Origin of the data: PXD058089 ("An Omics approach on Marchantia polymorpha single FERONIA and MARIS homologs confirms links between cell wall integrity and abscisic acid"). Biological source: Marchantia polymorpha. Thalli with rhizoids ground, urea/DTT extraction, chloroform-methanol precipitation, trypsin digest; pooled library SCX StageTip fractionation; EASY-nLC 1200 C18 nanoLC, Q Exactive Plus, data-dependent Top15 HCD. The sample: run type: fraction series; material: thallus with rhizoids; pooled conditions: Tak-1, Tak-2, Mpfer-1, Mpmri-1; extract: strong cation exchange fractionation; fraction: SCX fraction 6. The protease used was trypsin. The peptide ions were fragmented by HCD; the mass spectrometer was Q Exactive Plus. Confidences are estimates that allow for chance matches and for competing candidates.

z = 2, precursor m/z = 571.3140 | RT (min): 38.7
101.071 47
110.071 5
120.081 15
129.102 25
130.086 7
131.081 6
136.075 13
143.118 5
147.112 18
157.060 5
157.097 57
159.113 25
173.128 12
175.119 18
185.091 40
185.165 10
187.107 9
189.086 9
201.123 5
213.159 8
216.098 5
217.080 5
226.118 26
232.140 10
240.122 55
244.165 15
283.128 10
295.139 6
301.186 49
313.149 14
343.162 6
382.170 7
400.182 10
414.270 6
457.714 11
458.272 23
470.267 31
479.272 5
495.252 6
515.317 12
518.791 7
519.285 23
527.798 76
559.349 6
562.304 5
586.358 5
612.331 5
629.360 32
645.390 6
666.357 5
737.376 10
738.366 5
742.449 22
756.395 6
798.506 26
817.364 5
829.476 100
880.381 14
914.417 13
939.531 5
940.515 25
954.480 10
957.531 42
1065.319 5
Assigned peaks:
y1: 147.112
y2: 244.165
y3: 301.186
y4: 414.270
y5: 515.317
y6: 629.360
y7: 742.449
y8: 829.476
y9: 957.531
y9^2: 479.272
y10^2: 527.798
b2: 185.091
b3: 313.149
b4: 400.182
y1-H2O: 129.102
y1-NH3: 130.086
y6-NH3: 612.331
y9-H2O: 939.531
y9-NH3: 940.515
y9-H2O^2: 470.267
y10-H2O^2: 518.791
y10-NH3^2: 519.285
b3-H2O: 295.139
b4-H2O: 382.170
b5-H2O: 495.252
a2: 157.097
precursor-H2O^2: 562.304
internal SI-CO: 173.128
internal SI: 201.123
internal QS: 216.098
internal PQ: 226.118
imm Q: 101.071
Top candidate: SPQSINTLGPK - 99%
PTMs: none; Formula: C49H84N14O17; Calculated monoisotopic mass: 1140.6139 Da; Matched intensity: 67%; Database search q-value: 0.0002; Order taken from the database: none